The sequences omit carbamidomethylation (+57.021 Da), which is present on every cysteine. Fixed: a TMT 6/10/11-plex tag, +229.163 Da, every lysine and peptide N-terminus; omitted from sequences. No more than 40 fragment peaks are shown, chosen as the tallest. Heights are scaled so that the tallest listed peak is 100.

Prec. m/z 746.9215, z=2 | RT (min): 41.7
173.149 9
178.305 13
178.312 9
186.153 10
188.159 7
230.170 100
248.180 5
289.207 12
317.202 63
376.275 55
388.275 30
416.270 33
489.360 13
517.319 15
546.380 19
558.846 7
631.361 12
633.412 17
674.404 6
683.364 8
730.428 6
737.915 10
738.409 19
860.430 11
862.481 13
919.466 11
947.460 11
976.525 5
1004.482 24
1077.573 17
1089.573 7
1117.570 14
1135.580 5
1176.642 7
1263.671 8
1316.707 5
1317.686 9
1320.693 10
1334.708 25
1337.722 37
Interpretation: SVTNDNSGLK (confidence 99%)
Modifications: only the fixed ones | Calculated monoisotopic mass: 1491.8299 Da | Protein: Sucrase-isomaltase, intestinal (Sis, F8VQM5) | Protein positions: 108-117 | Species: Mus musculus
Assigned peaks: 230.170 cleaved tag, 289.207 a1, 317.202 b1, 376.275 y1, 388.275 a2, 416.270 b2, 489.360 y2, 517.319 b3, 546.380 y3, 631.361 b4, 633.412 y4, 730.428 y5-NH3, 737.915 parent-H2O++, 738.409 parent-NH3++, 860.430 b6, 862.481 y6, 919.466 a7, 947.460 b7, 976.525 y7, 1004.482 b8, 1077.573 y8, 1089.573 a9, 1117.570 b9, 1176.642 y9

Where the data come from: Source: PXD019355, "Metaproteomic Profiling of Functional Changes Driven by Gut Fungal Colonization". The sample was obtained from Mus musculus. The sample: material: jejunal tissue. The digestion used trypsin. The mass spectrometer used was Orbitrap Fusion Lumos, with HCD as the fragmentation method.